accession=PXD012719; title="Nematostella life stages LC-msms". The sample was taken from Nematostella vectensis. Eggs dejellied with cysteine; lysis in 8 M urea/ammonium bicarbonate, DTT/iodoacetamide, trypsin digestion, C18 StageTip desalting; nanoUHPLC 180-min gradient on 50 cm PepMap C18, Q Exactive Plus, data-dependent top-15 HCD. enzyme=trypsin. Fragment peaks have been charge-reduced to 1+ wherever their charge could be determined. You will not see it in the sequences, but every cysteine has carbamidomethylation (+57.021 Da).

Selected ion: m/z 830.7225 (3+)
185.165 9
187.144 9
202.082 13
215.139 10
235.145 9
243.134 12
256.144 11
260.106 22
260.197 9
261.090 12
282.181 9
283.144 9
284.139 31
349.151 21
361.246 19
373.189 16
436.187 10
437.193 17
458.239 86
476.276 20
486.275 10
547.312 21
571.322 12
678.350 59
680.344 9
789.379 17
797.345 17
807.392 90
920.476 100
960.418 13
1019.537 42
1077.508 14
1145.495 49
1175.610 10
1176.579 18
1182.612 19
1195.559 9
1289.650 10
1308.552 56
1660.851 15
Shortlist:
  NSFYFDKNEYYVLEMADTLK (prob. 99%)
Modified residues: none
Share of listed intensity explained: 61%
Bond coverage: 12 of 19
Protein: glutamyl aminopeptidase (NEMVEDRAFT_v1g113596, A7SCT9)
Taxon: Nematostella vectensis
Neutral mass: 2489.146 Da
Residues whose order the peaks leave open: N1-S2, Y4-E9, L19-K20
Marked peaks:
187.144 → TL-28 internal
202.082 → b2
215.139 → TL internal
243.134 → LE internal
260.197 → y2
261.090 → EM internal
349.151 → b3
361.246 → y3
476.276 → y4
547.312 → y5
678.350 → y6
789.379 → y7-18
807.392 → y7
920.476 → y8
1019.537 → y9
1145.495 → b9
1182.612 → y10
1308.552 → b10